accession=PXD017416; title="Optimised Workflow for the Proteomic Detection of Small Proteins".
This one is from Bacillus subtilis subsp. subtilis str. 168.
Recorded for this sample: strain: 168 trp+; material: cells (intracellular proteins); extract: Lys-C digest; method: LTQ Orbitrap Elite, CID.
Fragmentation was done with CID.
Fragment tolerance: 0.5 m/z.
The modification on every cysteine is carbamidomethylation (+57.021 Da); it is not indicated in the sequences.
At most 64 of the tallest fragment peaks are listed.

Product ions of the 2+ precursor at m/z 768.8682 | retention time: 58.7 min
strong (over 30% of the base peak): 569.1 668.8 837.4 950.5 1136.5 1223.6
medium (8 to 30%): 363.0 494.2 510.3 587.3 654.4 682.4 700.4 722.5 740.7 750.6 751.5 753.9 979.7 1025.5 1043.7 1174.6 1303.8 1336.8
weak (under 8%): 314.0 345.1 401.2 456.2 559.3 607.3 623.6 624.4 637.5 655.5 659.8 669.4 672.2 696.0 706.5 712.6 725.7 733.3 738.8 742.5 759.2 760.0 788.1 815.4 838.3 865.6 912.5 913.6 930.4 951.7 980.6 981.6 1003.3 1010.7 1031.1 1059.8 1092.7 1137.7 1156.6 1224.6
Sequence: AELSWLDDLMESK
Estimated confidence: very high, 99%
Modifications: none | Error: +2.7 ppm | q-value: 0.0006 | Source protein: Uncharacterized protein YlbA (ylbA, O34743) | Position in protein: 14-26 | Taxon: Bacillus subtilis | Observed mass: 1535.722 Da | Order not fixed by the main ion series: A1-E2, E11-K13
Fragment annotation: y(3)-H2O (345.1), y(3) (363.0), b(4) (401.2), y(4) (494.2), a(5) (559.3), y(9)++ (569.1), b(5) (587.3), y(5) (607.3), y(11)++ (668.8), b(6)-H2O (682.4), b(6) (700.4), y(6) (722.5), b(7) (815.4), y(7) (837.4), y(7) M+1 (838.3), b(8)-H2O (912.5), b(8) (930.4), y(8) (950.5), b(9)-H2O (1025.5), b(9) (1043.7), y(9) (1136.5), y(9) M+1 (1137.7), b(10)-H2O (1156.6), b(10) (1174.6), y(10) (1223.6), y(10) M+1 (1224.6), y(11) (1336.8)